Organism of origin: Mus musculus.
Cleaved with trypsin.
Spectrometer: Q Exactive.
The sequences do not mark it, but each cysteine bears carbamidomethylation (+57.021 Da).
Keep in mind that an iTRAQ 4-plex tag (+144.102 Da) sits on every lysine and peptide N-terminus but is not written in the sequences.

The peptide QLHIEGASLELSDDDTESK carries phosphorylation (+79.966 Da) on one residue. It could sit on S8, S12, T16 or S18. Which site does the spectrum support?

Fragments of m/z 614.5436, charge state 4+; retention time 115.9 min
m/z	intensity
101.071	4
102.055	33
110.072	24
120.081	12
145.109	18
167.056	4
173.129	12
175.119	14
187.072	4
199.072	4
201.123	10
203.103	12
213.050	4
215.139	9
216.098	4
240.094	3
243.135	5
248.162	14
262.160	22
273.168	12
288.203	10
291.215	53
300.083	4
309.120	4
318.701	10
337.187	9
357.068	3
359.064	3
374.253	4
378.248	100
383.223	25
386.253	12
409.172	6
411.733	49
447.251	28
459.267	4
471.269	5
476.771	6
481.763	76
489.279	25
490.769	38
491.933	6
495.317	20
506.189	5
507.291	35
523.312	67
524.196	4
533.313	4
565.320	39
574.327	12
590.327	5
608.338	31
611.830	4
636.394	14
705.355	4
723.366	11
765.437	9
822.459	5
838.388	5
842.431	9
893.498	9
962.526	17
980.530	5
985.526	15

The ions b8++ at 490.769, b10++ at 611.830 and b8+ at 980.530 fit S12 and not S8. Checked against y4+ at 608.338, y5+ at 723.366 and y6+ at 838.388: S12 fits, no fit for T16. The assignment to S12 agrees with y2+ at 378.248, y3+ at 507.291 and y4+ at 608.338, while the assignment to S18 does not. The site of modification is S12; the peptide is QLHIEGASLELS[+79.9663]DDDTESK.

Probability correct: 0.98
Fragment matches:
immonium Q	101.071
immonium E	102.055
immonium H	110.072
whole tag	145.109
int(SL-CO)	173.129
int(EG)	187.072
int(SL)	201.123
int(IE-CO)	215.139
int(GAS)	216.098
int(IE)	243.135
b3++	262.160
b1+	273.168
y1+	291.215
b4++	318.701
y2+	378.248
b5++	383.223
b2+	386.253
b6++	411.733
b7++	447.251
b8-H2O++	481.763
y3-H2O+	489.279
b8++	490.769
a3+	495.317
y3+	507.291
b3+	523.312
y4-H2O+	590.327
y4+	608.338
b10++	611.830
b4+	636.394
y5-H2O+	705.355
y5+	723.366
b5+	765.437
b6+	822.459
y6+	838.388
b7+	893.498
b8-H2O+	962.526
b8+	980.530